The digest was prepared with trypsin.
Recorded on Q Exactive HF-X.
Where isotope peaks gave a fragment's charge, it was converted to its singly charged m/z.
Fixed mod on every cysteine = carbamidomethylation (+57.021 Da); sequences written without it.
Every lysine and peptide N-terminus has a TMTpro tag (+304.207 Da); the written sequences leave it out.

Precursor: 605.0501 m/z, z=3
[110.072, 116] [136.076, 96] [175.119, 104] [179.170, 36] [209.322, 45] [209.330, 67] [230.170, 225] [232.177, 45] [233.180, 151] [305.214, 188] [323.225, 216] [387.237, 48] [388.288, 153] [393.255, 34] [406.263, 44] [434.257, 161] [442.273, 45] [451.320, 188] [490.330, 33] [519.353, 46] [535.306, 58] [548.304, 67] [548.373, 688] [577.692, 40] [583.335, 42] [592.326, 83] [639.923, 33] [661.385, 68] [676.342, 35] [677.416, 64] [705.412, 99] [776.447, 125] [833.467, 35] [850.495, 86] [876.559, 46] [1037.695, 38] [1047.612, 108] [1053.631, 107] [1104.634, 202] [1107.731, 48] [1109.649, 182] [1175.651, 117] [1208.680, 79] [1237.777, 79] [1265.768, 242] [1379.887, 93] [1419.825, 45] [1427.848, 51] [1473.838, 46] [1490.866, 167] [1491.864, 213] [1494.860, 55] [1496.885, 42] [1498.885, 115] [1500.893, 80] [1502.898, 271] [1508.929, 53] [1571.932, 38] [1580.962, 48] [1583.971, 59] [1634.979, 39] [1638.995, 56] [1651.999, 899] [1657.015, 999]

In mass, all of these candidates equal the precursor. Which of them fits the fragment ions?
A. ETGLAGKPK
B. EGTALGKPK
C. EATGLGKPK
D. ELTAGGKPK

Select A (ETGLAGKPK). In terms of matched b and y ions, the counts are 13 for A, 10 for B, 9 for C and 9 for D.

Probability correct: 99%
Peak identities:
- y2, 548.373
- b7, 1265.768
- cleaved tag, 305.214
- y1, 451.320
- b1, 434.257
- b5, 776.447
- b4, 705.412
- y8, 1379.887
- b3, 592.326
- a7, 1237.777
- a4, 677.416
- b2, 535.306
- y4²⁺, 519.353
- a1, 406.263
- y4, 1037.695
- b6, 833.467
- y7²⁺, 639.923